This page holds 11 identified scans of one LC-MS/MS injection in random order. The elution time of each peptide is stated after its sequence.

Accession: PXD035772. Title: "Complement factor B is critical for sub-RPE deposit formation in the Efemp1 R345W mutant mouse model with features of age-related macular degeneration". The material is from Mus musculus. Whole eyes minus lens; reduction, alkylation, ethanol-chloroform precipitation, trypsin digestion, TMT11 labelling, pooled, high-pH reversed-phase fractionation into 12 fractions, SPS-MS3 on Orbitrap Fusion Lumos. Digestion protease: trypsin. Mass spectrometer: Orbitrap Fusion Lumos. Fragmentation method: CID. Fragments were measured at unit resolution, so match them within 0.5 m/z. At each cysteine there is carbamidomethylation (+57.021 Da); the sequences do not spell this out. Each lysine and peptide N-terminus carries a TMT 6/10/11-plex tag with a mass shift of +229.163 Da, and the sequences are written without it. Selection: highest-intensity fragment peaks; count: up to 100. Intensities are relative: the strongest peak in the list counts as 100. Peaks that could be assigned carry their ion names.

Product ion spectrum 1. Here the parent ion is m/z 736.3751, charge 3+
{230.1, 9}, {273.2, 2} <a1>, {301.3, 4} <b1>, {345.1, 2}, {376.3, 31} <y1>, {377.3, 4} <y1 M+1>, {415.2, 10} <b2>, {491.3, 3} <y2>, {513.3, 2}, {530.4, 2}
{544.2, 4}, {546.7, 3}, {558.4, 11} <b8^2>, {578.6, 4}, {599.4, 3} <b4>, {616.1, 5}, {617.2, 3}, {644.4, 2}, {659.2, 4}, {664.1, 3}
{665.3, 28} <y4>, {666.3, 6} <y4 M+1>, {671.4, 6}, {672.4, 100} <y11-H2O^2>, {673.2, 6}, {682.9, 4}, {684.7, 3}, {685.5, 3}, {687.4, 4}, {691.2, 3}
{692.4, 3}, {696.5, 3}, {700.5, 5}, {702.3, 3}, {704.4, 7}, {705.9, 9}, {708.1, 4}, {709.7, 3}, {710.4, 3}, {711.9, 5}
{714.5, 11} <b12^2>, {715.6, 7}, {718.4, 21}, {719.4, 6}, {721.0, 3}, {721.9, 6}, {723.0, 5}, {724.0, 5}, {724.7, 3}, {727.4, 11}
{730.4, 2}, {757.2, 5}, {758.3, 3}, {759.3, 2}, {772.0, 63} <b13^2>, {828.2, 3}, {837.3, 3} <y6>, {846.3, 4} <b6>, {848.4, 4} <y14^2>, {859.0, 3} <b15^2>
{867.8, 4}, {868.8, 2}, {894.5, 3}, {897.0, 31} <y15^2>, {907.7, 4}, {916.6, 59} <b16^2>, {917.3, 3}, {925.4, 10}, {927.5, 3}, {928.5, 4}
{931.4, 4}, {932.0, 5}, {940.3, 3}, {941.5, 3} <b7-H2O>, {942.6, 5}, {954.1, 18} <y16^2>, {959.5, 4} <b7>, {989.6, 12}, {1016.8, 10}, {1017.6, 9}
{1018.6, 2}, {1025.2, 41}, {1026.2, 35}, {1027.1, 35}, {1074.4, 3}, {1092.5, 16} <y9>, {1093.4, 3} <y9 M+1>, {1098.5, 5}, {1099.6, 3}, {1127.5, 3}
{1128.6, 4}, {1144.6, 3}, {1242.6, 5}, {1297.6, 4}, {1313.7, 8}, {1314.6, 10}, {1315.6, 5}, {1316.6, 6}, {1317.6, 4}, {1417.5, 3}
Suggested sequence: ANPSCSIRPGTGDSSDK
Chance of being right: 0.99
Eluted at 42.1 min

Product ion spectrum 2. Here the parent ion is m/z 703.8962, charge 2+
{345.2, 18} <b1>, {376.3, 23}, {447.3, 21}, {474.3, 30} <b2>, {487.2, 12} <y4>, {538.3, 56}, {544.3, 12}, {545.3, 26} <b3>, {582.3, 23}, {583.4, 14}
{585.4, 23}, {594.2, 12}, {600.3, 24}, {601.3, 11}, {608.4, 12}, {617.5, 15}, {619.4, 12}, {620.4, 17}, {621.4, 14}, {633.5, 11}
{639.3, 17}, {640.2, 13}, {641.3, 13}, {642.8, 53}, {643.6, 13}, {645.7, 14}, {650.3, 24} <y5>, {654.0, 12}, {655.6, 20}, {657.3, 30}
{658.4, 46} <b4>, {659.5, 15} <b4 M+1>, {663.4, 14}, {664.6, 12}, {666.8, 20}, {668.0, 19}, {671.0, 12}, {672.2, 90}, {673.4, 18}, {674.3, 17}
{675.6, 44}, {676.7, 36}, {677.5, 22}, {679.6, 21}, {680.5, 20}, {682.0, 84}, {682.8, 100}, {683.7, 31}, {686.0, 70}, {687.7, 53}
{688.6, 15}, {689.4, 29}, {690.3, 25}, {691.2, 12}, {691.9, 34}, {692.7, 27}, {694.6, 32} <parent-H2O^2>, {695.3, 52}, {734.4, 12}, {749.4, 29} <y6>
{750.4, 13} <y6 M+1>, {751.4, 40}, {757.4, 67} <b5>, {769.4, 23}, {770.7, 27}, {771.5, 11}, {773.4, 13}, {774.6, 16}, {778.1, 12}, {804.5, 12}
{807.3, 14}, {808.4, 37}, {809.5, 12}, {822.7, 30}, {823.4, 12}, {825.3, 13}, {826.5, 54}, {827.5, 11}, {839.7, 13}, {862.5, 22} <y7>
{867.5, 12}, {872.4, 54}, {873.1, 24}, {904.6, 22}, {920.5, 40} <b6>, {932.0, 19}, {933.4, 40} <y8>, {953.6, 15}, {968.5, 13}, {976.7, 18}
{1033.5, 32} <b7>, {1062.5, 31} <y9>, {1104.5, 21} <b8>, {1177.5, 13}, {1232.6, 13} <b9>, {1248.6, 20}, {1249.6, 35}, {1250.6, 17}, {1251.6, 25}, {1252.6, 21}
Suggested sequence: DEAIVYLAQR
Chance of being right: 0.99
Eluted at 127.5 min

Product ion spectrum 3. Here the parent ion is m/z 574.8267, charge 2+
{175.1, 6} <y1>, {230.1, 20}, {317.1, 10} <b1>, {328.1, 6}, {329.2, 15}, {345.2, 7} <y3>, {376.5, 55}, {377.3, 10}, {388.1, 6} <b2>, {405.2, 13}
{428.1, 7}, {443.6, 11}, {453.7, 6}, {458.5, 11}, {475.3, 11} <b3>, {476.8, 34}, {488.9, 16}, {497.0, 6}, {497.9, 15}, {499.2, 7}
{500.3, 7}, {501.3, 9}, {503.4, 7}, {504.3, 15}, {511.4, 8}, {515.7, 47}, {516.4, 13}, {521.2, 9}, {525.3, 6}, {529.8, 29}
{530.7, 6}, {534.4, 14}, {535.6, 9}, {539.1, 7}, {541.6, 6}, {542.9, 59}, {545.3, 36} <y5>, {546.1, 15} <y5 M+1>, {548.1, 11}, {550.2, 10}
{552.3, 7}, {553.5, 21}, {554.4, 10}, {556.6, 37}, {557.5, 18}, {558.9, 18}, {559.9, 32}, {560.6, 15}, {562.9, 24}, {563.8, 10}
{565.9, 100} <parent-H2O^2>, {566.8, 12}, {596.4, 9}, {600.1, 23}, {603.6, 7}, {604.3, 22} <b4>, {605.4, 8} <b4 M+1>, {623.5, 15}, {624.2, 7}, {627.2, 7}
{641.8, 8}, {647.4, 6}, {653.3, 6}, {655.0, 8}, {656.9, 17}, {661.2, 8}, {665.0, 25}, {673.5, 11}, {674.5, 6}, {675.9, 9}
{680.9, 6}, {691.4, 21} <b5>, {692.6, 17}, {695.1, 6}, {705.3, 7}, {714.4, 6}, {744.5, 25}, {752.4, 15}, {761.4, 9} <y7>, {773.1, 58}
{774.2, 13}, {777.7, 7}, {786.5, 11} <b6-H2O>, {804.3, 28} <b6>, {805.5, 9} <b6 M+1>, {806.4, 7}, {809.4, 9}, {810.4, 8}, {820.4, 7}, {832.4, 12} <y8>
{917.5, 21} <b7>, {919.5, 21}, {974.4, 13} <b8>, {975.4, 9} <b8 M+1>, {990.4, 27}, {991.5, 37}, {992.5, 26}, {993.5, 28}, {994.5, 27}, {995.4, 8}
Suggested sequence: SASESILGR
Chance of being right: 0.99
Eluted at 59.0 min

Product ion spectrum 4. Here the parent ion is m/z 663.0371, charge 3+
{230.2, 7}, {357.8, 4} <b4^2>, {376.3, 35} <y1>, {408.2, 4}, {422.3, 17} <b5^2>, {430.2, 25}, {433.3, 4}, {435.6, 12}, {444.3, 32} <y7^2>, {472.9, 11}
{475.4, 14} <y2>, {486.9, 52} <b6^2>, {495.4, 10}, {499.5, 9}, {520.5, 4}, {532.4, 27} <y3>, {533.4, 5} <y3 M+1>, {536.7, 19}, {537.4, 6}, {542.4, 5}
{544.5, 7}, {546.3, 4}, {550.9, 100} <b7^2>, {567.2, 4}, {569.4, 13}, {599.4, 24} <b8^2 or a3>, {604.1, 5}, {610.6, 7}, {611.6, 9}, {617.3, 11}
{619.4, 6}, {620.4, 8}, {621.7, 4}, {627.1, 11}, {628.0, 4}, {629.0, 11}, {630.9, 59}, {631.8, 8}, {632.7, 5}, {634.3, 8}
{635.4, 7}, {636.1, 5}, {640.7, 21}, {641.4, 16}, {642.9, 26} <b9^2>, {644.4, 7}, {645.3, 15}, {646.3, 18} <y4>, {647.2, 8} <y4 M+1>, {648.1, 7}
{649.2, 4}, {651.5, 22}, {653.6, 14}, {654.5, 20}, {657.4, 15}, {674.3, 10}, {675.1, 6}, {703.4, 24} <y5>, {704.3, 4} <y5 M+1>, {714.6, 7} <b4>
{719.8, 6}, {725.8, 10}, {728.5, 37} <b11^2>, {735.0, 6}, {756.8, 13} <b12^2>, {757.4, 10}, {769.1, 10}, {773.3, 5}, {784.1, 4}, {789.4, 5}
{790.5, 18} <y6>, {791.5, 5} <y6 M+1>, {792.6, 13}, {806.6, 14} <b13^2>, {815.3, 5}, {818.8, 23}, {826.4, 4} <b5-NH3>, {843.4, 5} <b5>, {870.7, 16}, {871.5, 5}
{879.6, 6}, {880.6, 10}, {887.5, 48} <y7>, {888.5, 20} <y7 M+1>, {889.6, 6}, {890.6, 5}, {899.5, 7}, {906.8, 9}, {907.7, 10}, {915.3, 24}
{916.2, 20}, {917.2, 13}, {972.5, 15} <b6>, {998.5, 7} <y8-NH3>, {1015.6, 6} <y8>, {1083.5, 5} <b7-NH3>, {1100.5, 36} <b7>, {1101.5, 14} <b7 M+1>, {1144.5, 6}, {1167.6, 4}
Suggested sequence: RQLSEEQPSGNGVK
Chance of being right: 0.99
Eluted at 39.0 min

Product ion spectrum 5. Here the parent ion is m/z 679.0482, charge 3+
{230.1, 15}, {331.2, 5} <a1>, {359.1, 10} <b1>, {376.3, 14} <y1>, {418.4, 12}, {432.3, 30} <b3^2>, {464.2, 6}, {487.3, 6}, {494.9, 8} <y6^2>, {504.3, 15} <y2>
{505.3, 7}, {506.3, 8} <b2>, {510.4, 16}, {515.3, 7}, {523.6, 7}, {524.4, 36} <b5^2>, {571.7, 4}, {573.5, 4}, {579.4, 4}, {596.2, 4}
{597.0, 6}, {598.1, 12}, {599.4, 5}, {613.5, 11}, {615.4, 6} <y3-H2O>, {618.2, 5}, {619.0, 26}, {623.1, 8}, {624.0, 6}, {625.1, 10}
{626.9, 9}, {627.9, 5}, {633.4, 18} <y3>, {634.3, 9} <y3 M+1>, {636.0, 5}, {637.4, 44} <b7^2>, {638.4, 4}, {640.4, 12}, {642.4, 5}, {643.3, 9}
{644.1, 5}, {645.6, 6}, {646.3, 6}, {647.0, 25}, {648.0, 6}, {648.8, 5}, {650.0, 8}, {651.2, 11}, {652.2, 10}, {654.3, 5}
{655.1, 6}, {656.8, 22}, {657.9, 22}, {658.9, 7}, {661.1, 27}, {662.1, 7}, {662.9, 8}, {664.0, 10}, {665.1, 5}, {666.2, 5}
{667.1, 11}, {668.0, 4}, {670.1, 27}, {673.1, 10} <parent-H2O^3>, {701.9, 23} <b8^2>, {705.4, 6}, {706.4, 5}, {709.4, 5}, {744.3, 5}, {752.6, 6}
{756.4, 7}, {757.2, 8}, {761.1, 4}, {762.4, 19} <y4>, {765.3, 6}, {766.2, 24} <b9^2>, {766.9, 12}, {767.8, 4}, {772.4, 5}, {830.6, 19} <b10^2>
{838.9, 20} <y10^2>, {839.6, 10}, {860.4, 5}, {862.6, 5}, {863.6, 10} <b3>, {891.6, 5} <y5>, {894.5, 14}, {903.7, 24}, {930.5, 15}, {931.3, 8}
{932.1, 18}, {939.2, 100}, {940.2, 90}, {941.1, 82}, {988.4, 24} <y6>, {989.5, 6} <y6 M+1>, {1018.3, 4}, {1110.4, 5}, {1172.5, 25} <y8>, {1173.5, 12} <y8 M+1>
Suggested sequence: EFKPSPEEEQK
Chance of being right: 0.99
Eluted at 73.2 min

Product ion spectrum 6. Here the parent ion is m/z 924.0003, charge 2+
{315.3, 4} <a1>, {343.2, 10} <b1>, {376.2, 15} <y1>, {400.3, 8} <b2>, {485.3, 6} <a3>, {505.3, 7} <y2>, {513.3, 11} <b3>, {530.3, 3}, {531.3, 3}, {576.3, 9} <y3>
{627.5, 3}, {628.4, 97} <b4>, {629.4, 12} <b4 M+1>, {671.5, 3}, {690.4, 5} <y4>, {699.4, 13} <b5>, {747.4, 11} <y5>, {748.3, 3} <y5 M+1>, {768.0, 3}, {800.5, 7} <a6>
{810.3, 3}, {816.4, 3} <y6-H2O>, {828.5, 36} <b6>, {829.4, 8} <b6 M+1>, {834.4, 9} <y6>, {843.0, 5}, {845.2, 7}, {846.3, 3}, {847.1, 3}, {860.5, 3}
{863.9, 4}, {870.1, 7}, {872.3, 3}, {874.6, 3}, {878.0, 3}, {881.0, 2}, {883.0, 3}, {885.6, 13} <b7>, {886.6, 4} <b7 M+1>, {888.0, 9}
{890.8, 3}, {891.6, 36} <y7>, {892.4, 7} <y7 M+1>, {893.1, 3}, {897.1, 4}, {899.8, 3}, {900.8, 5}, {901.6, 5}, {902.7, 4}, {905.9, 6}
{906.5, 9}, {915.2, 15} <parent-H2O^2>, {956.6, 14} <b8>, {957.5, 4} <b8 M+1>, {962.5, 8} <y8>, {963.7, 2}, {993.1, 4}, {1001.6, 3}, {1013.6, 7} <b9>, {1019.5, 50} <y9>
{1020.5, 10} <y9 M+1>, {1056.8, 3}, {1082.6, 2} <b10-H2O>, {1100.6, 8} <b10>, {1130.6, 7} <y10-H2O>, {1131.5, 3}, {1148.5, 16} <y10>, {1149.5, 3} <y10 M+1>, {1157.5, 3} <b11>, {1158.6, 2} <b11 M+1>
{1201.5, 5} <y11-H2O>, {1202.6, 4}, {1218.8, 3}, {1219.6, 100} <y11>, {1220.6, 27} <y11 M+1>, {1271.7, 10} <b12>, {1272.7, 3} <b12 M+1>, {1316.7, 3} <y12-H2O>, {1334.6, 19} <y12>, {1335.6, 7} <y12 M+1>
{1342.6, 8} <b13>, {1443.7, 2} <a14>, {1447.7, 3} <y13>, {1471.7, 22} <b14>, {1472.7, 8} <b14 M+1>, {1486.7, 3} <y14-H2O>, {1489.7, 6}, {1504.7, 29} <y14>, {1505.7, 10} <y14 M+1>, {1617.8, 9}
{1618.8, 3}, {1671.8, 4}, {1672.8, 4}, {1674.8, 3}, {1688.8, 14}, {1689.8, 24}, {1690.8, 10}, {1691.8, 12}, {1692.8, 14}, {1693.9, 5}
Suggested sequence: IGLDAEGAGSGNAEK
Chance of being right: 0.99
Eluted at 95.3 min

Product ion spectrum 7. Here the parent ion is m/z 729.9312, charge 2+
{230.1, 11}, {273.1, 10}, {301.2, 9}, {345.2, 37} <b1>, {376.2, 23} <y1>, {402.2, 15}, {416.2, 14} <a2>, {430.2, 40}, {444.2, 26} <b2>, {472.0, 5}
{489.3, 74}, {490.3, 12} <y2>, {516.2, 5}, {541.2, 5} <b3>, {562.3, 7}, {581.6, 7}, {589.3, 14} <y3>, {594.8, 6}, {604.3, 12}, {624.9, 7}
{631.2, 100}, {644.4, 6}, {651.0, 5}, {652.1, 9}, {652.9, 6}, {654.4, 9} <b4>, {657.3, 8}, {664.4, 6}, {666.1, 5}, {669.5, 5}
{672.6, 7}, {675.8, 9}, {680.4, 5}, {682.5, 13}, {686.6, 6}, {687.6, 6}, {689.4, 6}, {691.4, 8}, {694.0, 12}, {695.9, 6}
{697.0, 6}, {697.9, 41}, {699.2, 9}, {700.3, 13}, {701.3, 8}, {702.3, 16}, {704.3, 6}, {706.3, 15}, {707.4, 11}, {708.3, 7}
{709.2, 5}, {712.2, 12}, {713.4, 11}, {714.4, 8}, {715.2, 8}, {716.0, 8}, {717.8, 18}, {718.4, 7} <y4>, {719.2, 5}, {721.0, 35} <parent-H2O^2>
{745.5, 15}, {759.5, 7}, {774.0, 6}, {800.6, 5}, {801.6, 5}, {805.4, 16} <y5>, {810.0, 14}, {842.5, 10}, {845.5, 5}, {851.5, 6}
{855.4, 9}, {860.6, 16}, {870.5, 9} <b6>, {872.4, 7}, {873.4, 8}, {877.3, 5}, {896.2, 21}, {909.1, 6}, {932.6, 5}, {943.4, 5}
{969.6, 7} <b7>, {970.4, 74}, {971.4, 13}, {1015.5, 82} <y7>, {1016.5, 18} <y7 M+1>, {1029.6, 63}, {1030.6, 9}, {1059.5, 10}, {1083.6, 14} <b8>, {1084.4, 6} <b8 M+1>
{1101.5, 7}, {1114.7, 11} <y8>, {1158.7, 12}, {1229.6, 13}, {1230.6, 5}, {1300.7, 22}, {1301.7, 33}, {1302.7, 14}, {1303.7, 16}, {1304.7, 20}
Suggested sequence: DVPISEVNK
Chance of being right: 0.98
Eluted at 100.3 min

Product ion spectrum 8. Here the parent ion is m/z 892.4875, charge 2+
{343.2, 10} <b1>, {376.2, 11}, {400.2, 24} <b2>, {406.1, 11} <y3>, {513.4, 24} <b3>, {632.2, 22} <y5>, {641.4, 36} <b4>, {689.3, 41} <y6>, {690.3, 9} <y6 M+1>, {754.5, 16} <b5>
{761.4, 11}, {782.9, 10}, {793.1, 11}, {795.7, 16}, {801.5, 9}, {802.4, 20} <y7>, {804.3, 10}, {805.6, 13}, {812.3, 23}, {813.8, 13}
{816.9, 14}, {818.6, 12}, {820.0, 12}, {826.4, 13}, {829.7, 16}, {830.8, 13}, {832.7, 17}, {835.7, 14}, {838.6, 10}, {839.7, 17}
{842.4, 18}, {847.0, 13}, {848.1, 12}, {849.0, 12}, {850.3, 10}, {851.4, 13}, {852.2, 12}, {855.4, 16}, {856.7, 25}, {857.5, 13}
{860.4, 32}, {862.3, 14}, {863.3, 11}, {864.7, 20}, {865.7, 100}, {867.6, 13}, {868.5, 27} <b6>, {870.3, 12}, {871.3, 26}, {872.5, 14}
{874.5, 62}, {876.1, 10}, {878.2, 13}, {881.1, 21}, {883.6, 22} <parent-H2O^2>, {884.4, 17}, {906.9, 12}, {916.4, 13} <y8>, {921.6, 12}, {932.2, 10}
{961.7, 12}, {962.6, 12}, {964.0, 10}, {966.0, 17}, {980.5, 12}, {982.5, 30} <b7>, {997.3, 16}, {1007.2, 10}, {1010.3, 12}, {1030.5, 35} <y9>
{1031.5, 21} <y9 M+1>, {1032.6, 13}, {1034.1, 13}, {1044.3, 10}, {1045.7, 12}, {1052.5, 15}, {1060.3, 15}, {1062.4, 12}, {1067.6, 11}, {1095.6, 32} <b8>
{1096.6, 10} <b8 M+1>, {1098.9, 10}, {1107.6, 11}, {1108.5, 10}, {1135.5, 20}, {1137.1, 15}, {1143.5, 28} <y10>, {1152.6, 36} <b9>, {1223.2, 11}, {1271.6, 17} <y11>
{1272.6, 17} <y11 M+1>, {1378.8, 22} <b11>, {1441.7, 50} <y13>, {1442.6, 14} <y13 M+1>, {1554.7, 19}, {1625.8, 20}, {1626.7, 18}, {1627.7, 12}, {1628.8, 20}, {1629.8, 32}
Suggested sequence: LGLQLNNLGPEACR
Chance of being right: 0.99
Eluted at 157.4 min

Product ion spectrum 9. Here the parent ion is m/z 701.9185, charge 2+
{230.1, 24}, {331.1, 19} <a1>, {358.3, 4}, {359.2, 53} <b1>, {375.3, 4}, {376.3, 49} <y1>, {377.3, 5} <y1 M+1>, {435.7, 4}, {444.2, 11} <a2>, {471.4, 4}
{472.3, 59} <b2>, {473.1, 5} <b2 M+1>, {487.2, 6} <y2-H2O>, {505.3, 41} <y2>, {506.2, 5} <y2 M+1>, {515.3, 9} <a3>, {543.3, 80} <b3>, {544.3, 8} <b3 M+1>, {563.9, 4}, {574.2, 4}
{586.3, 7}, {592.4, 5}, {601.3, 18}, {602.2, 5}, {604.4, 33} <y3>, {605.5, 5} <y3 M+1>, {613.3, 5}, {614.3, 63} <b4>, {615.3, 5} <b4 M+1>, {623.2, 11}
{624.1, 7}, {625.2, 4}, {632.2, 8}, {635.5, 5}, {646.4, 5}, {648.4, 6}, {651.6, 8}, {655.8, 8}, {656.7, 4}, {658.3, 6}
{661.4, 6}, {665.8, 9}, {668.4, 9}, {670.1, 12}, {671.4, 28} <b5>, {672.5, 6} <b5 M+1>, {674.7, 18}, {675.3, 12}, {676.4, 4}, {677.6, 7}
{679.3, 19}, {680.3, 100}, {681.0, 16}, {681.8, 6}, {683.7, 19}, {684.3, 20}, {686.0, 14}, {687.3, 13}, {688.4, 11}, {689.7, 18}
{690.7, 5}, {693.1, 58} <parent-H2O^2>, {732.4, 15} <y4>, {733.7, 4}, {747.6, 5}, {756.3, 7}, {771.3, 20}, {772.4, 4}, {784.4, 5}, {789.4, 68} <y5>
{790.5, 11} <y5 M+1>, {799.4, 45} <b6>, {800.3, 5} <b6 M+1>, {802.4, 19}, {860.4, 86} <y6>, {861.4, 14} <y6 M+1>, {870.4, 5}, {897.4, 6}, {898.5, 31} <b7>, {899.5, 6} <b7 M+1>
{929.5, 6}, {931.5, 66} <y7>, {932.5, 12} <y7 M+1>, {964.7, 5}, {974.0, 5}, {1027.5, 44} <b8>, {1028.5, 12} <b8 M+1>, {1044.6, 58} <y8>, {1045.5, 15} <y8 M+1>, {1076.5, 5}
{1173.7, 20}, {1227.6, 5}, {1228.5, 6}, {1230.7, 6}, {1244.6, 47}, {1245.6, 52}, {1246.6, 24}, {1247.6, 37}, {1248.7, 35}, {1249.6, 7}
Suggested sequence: ELAAGQVEK
Chance of being right: 0.99
Eluted at 75.1 min

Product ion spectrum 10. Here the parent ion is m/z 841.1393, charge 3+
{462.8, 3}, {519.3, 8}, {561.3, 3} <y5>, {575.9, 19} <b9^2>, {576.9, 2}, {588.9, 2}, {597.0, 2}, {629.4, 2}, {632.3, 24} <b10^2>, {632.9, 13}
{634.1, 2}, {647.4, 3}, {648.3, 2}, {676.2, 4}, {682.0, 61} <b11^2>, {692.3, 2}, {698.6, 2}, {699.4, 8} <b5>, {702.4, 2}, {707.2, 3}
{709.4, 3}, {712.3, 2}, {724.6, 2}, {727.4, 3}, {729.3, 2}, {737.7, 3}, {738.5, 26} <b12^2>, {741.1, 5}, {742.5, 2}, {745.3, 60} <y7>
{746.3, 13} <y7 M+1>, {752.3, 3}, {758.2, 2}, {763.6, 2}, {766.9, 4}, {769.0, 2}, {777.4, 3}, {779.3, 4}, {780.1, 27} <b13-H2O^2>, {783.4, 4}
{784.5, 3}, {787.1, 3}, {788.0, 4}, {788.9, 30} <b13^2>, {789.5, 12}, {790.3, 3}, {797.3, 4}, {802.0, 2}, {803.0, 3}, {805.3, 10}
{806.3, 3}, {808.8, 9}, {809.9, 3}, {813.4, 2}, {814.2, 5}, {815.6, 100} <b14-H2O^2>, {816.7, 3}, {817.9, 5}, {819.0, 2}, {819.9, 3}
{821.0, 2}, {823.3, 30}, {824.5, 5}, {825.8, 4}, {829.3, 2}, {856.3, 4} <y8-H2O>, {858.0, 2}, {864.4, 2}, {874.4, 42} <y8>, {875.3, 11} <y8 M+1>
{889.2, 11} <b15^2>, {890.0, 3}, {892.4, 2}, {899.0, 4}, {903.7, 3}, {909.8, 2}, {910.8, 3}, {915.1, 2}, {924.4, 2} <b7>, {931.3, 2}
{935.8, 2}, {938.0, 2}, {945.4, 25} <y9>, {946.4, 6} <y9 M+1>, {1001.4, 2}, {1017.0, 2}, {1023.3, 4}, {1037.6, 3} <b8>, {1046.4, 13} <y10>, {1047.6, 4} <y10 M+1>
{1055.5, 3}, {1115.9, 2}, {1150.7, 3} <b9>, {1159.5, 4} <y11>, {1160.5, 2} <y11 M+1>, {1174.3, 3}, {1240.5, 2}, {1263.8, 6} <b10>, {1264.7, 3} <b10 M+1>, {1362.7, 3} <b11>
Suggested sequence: IAEGVPQLLIVLTAEPSGDDVR
Chance of being right: 0.99
Eluted at 179.9 min

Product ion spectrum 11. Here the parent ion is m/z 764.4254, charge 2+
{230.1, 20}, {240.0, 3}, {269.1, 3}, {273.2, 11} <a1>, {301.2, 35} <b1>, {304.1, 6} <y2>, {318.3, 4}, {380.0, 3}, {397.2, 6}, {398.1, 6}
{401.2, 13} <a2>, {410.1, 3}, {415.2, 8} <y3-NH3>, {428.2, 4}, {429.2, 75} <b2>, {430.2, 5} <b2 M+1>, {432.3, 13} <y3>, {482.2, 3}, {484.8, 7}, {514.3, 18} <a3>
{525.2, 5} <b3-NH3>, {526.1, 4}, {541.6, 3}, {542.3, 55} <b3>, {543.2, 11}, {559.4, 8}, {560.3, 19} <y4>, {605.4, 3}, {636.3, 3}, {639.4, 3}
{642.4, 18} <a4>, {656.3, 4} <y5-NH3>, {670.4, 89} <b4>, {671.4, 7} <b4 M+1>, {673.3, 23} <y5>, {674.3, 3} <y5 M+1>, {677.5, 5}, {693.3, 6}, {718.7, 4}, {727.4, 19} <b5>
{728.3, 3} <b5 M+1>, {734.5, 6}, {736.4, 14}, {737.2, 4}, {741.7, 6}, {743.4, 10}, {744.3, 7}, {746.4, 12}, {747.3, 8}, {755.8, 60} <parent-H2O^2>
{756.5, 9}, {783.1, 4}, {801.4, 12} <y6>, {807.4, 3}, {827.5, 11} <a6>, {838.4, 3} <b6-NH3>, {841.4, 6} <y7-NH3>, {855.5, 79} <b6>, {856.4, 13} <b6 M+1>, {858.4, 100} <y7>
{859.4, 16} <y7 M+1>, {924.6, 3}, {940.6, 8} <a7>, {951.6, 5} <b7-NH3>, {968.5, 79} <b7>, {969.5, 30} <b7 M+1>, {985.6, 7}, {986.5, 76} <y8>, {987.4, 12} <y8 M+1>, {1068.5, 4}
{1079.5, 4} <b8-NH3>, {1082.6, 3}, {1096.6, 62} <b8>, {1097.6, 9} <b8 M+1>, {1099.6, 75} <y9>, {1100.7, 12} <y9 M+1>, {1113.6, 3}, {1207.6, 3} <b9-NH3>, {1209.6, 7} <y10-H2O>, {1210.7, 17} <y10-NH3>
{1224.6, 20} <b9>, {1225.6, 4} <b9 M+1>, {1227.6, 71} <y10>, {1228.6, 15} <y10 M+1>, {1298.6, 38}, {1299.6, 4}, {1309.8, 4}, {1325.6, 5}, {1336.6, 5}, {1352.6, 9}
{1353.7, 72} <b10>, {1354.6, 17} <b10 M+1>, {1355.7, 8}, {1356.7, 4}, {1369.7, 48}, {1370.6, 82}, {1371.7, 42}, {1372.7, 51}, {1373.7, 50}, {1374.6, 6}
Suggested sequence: AQLQGQLQQER
Chance of being right: 0.99
Eluted at 51.4 min